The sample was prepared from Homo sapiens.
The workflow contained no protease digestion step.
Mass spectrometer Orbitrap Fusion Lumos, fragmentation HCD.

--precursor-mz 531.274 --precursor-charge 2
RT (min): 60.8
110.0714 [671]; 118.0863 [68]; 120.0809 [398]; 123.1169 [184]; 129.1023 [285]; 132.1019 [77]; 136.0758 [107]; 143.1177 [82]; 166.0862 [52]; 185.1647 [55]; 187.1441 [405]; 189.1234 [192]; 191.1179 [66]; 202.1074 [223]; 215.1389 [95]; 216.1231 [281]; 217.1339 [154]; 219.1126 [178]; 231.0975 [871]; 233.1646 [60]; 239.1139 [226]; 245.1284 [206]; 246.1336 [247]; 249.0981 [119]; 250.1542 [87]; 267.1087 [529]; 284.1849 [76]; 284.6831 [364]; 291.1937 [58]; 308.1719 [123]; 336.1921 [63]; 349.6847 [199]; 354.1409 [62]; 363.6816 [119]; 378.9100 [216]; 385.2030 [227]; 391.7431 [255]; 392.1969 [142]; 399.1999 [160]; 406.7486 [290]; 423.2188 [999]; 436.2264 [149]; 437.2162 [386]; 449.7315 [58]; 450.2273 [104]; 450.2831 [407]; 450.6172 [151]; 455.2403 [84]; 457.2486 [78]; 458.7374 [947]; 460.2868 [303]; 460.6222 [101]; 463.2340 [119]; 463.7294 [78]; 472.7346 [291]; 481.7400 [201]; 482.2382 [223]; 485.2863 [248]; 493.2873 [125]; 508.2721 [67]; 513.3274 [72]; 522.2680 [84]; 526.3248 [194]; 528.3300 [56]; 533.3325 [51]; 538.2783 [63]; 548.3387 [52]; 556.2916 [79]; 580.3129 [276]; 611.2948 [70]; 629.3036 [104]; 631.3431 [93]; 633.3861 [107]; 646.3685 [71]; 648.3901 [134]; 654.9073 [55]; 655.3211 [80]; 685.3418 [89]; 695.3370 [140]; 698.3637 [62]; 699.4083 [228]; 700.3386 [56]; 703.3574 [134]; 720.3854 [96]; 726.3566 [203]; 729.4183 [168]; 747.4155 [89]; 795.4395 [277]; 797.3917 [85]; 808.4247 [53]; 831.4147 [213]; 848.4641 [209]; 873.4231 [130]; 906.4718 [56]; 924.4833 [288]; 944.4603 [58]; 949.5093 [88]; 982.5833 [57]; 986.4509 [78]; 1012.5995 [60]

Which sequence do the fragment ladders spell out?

The 2+ precursor ion, m/z 531.274, has neutral mass 1060.533 Da.

y series, read from the C-terminus, beginning at water plus a proton (19.018):
y1 118.0863: +99.0685 = V
y2 189.1234: +71.0371 = A
y3 336.1921: +147.0687 = F
y5 580.3129: +244.1208 = a gap that may be F + P, or L/I + M (this step gives no order)
y7 795.4395: +215.1266 = a gap that may be K + S (this step gives no order)
y8 924.4833: +129.0438 = E
The whole peptide (MH+) lies 137.06 above the last y ion, matching H

Series: b; read from: N-terminus; start: a proton (1.007):
b2 267.1087: +266.1014 = a gap that may be E + H (this step gives no order)
b3 354.1409: +87.0322 = S
b4 482.2382: +128.0973 = K
b6 726.3566: +244.1184 = a gap that may be F + P, or L/I + M (this step gives no order)
b7 873.4231: +147.0665 = F
b8 944.4603: +71.0372 = A
Going from the last b ion to the whole peptide (MH+ minus water): 99.07 = V

Result: HESK<gap 244.1184>FAV, incomplete where a mass is shown.

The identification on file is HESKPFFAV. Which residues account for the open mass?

PF accounts for the 244.1184 gap (calc. 244.121).
The peptide's calculated mass is 1060.534 Da.

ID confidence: 99%
Fragment matches:
118.09,y1
189.12,y2
336.19,y3
580.31,y5
795.44,y7
924.48,y8
267.11,b2
354.14,b3
482.24,b4
726.36,b6
363.68,b6(2+)
873.42,b7
437.22,b7(2+)
944.46,b8
472.73,b8(2+)
906.47,y8-H2O
249.10,b2-H2O
463.73,b8-H2O(2+)
239.11,a2
698.36,a6
522.27,parent-H2O(2+)
392.20,internal-PFF
463.23,internal-PFFA
110.07,H immonium
120.08,F immonium